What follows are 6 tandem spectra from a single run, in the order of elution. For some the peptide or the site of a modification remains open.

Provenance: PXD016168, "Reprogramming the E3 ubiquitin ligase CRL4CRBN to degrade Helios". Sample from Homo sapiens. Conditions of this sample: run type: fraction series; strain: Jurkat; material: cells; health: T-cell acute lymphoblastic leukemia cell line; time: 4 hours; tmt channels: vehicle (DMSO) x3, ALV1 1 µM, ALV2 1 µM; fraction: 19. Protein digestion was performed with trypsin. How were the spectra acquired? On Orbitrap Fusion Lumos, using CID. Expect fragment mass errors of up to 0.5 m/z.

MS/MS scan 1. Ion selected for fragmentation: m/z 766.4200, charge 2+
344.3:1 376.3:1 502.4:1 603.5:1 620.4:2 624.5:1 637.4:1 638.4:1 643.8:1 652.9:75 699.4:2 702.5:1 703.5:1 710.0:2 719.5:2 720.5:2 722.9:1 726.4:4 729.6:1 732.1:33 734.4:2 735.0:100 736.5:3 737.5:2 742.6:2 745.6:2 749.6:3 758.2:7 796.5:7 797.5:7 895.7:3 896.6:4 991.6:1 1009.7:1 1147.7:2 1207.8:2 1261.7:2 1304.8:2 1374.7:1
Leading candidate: NNPPTLVGDFTK(+229.16)
Assignment confidence: 0.75
Observed mass: 1530.825 Da
Peak annotations: b6 637.4 | b7-NH3 719.5 | b7 736.5 | y5 796.5 | y6 895.7

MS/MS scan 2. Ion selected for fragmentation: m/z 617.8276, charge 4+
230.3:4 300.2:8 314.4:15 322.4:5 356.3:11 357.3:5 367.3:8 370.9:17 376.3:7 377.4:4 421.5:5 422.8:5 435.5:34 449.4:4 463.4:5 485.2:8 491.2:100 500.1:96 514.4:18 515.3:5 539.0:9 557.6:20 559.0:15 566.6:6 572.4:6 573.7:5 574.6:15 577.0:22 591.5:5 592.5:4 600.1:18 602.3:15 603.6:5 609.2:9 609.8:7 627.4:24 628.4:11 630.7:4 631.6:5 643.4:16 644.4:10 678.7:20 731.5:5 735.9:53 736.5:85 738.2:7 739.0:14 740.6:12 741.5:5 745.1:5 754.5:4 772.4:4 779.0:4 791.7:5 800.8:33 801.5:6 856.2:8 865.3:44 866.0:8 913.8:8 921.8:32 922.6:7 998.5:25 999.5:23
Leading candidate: (+229.16)-HFLLEEDK(+229.16)PEEPTAHAF
Assignment confidence: 0.99
Explained intensity: 62%; Observed mass: 2467.281 Da; Order not fixed by the main ion series: E6-D7, K8-E10, P12-F17
Peak annotations: b3²⁺ 314.4 | y3-H2O 356.3 | b1 367.3 | b4²⁺ 370.9 | b5²⁺ 435.5 | y11³⁺ or b8³⁺ 491.2 | y9²⁺ or b6²⁺ 500.1 | b2 514.4 | b2 13C 515.3 | b7²⁺ 557.6 | y13³⁺ 577.0 | b3 627.4 | b3 13C 628.4 | y6 643.4 | y10²⁺ 678.7 | y11²⁺ or b8²⁺ 735.9 | b4 740.6 | b4 13C 741.5 | y7 772.4 | y12²⁺ 800.8 | y13²⁺ 865.3 | b11²⁺ 913.8 | y14²⁺ 921.8 | y9 or b6 998.5

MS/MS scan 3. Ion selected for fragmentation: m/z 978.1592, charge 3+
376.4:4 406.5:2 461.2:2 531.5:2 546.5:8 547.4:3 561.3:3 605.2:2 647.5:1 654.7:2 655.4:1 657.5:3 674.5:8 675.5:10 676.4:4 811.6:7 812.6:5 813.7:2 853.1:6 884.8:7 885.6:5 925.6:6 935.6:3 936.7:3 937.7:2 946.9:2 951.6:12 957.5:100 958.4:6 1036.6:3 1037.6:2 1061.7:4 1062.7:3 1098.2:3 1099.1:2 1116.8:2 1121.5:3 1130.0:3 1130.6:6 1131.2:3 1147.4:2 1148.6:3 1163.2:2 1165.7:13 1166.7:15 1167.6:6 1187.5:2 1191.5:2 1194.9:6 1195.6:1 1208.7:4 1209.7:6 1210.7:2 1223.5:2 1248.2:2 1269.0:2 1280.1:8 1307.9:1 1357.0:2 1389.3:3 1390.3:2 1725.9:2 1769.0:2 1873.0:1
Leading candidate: (+229.16)-PAYNPYTEPSM(+15.99)EVFSYHQGLK(+229.16)
Assignment confidence: 0.99
Explained intensity: 54%; Observed mass: 2931.456 Da; Order not fixed by the main ion series: P1-Y3, P5-Y6, P9-V13, S15-Y16, G19-L20
Peak annotations: y1 376.4 | y5²⁺ 406.5 | y3 546.5 | y3 13C 547.4 | b3 561.3 | y4 674.5 | b4 675.5 | b4 13C 676.4 | y5 811.6 | b6 935.6 | b14²⁺ 936.7 | y6-NH3 957.5 | y6-NH3 13C 958.4 | b7 1036.6 | b7 13C 1037.6 | b8-NH3 1148.6 | b8 1165.7 | y8 1208.7

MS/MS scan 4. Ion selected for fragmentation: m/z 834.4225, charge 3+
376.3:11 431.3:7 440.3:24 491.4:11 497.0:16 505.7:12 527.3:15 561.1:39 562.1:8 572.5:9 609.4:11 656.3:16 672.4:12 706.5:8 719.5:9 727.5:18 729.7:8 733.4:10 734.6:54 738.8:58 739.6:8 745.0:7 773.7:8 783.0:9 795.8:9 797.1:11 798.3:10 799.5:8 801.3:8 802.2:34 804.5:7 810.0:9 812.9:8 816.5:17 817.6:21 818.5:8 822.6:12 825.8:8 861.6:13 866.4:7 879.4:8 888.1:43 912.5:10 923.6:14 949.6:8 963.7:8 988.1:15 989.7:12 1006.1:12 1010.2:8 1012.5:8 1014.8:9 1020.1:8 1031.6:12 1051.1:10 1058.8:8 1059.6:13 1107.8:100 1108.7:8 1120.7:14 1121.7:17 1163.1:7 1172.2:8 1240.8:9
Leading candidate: (+229.16)-IYQNIQDGSLDLNAAESGVQH
Assignment confidence: 0.90
Explained intensity: 28%; Observed mass: 2500.246 Da; Order not fixed by the main ion series: I1-I5, D7-D11, N13-A14, G18-H21
Peak annotations: b5²⁺ 431.3 | y4 440.3 | y5 527.3 | y6 656.3 | y7 727.5 | b11²⁺ 738.8 | b12²⁺ 795.8 | b5 861.6 | b14²⁺ 888.1 | y9 912.5 | b15²⁺ 923.6 | b16²⁺ 988.1 | b6 989.7 | b17²⁺ 1031.6

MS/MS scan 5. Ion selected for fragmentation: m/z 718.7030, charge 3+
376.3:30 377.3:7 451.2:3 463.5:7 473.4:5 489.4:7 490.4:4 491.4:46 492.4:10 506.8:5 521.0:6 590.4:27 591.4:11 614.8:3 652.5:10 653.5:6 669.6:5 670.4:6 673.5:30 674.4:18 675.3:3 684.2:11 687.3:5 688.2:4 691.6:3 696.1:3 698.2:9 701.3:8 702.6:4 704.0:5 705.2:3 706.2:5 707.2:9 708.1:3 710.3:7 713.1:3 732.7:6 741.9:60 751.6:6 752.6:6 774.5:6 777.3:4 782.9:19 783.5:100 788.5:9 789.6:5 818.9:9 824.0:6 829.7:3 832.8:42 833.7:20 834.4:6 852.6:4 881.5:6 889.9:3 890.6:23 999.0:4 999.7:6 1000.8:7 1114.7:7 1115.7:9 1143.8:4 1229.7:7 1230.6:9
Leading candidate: (+229.16)-GFAFVTFDDHD(-18.01)TVDK(+229.16)
Assignment confidence: 0.45
Next best: (+229.16)-GFAFVTFDDHDT(-18.01)VDK(+229.16) [0.40]
Observed mass: 2153.087 Da
Peak annotations under the best match: y1 376.3 | y1 13C 377.3 | y2-H2O 473.4 | y2 491.4 | y2 13C 492.4 | y7²⁺ 521.0 | y3 590.4 | y3 13C 591.4 | b4 652.5 | y4-H2O 673.5 | b10²⁺ 684.2 | y4 691.6 | y10²⁺ 702.6 | b5 751.6 | b12²⁺ 782.9 | y5 788.5 | y5 13C 789.6 | b13²⁺ 832.8 | b6 852.6 | b7 999.7 | b8 1114.7 | b9 1229.7

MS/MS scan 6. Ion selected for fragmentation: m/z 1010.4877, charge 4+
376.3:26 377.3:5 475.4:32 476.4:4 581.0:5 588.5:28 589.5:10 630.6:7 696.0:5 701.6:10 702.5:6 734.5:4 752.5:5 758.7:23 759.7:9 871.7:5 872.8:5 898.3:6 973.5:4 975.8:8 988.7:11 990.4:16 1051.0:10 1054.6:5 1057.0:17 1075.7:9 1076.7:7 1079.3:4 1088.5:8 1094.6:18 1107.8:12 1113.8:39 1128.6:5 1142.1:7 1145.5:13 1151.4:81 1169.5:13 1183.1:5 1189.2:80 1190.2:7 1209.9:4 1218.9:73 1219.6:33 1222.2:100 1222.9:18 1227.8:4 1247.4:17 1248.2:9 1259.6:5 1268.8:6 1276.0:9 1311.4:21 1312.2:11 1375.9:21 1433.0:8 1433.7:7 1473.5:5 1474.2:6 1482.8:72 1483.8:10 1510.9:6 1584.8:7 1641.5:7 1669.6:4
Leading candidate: (+229.16)-GTGC(+57.02)EPEEAVMIGDDC(+57.02)R(+0.98)DDVGGAQDVGM(+15.99)LGILVK(+229.16)
Assignment confidence: 0.85
Explained intensity: 42%; Observed mass: 4037.922 Da; Order not fixed by the main ion series: G1-E5, P6-V10, M11-I12, G13-R17, G27-M28
Peak annotations: y1 376.3 | y1 13C 377.3 | y2 475.4 | y2 13C 476.4 | y3 588.5 | y3 13C 589.5 | y4 701.6 | b5 734.5 | y5 758.7 | y5 13C 759.7 | y6 871.7 | b17²⁺ 1054.6 | y8 1075.7 | y8 13C 1076.7 | b19²⁺ 1169.5 | b20²⁺ 1218.9 | b21²⁺ 1247.4 | b10 1259.6 | y22²⁺ 1268.8 | b22²⁺ 1276.0 | b23²⁺ 1311.4 | b24²⁺ 1375.9 | b25²⁺ 1433.0 | b26²⁺ 1482.8 | b29²⁺ 1641.5 | b30²⁺ 1669.6